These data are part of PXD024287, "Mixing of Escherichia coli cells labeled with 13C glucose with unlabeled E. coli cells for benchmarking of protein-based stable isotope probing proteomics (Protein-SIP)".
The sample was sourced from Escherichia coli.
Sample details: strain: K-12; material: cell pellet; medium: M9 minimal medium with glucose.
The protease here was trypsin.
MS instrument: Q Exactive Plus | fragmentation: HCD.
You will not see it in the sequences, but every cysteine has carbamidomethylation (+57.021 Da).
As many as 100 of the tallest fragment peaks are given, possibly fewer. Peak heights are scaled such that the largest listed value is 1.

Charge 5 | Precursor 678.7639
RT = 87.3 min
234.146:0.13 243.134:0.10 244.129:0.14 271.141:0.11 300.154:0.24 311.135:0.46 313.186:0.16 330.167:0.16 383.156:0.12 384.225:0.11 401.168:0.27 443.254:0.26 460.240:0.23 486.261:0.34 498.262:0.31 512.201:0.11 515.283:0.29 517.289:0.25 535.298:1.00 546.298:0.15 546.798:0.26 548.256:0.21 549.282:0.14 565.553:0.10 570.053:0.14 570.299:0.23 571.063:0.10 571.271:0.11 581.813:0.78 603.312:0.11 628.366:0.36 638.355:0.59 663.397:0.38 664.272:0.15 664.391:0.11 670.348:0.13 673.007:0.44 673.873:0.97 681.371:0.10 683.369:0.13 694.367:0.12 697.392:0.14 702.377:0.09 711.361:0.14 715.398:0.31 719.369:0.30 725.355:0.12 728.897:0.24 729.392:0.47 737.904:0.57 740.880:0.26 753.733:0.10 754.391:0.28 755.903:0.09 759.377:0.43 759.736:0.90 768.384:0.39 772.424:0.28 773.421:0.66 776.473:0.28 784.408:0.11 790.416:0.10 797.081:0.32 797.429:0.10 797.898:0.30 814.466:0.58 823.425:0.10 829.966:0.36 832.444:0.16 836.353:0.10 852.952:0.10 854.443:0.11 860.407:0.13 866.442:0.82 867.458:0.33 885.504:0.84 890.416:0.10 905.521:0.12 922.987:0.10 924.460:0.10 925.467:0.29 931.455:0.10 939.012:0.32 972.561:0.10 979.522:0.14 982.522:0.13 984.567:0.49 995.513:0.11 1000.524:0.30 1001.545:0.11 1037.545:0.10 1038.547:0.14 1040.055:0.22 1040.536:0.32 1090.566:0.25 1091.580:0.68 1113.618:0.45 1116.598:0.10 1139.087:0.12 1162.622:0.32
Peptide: GKTDLISVAVEPTDSPVIAQALAGEEIKPGPHK plus a sodium ion in place of a proton (+21.982 Da), site not determined, 90%
Protein: Cysteine synthase A (cysK, P0ABK6)
What each peak is:
- y(5), 535.298
- y(6), 663.397
- y(7), 776.473
- y(8), 905.521
- y(10), 1091.580
- y(10)²⁺, 546.298
- y(11), 1162.622
- y(11)²⁺, 581.813
- y(12)²⁺, 638.355
- y(13)²⁺, 673.873
- y(14)²⁺, 737.904
- y(15)²⁺, 773.421
- y(16)²⁺, 829.966
- y(20)²⁺, 1040.055
- y(21)²⁺, 1090.566
- y(22)²⁺, 1139.087
- y(22)³⁺, 759.736
- b(5), 515.283
- b(6), 628.366
- b(7), 715.398
- b(8), 814.466
- b(9), 885.504
- b(9)²⁺, 443.254
- b(10), 984.567
- b(11), 1113.618
- b(15)²⁺, 768.384
- b(17)²⁺, 866.442
- b(18)²⁺, 922.987
- y(14)-H2O²⁺, 728.897
- y(14)-NH3²⁺, 729.392
- b(5)-NH3, 498.262
- b(7)-H2O, 697.392
- b(8)-NH3, 797.429
- b(15)-H2O²⁺, 759.377
- int(EI), 243.134
- int(AQA), 271.141
- int(AVE), 300.154
- int(IAQ), 313.186
- int(TDL), 330.167
- int(IAQA), 384.225